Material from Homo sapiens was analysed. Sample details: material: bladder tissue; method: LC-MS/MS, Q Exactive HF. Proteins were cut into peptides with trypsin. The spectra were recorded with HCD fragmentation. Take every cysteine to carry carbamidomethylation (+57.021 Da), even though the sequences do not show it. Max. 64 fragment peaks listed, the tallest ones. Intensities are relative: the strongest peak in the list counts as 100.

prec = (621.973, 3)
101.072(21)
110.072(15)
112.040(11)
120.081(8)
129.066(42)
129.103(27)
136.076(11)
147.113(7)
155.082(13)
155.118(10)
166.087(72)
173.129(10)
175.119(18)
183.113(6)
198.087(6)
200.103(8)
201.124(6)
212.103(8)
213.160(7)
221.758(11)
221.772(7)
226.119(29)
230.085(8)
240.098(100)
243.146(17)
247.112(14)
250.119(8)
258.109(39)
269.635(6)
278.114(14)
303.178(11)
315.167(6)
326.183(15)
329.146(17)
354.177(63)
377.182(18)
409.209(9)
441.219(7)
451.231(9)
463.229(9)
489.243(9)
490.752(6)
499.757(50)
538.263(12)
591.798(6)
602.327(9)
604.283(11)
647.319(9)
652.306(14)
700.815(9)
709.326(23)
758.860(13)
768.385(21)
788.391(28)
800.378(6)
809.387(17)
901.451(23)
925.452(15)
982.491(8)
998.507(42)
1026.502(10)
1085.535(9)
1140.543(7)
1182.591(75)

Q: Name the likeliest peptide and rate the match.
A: [+42.0106]-SQAPGAQPSPPTVYHER
Conf.: 99%

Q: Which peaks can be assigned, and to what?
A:
175.119,y1
441.219,y3
604.283,y4
901.451,y7
451.231,y7(2+)
998.507,y8
499.757,y8(2+)
1085.535,y9
1182.591,y10
591.798,y10(2+)
768.385,y14(2+)
258.109,b2
329.146,b3
490.752,y8-18(2+)
647.319,y11-17(2+)
240.098,b2-18
129.066,int GA
155.082,int PG
173.129,int TV-28
183.113,int TV-18
200.103,int QA
201.124,int TV
226.119,int QP
354.177,int QAPG
538.263,int PGAQPS
101.072,immonium Q
110.072,immonium H
136.076,immonium Y

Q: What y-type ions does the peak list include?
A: y1, y3, y4, y7, y8, y9, y10 and y14.

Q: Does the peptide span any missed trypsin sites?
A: Zero.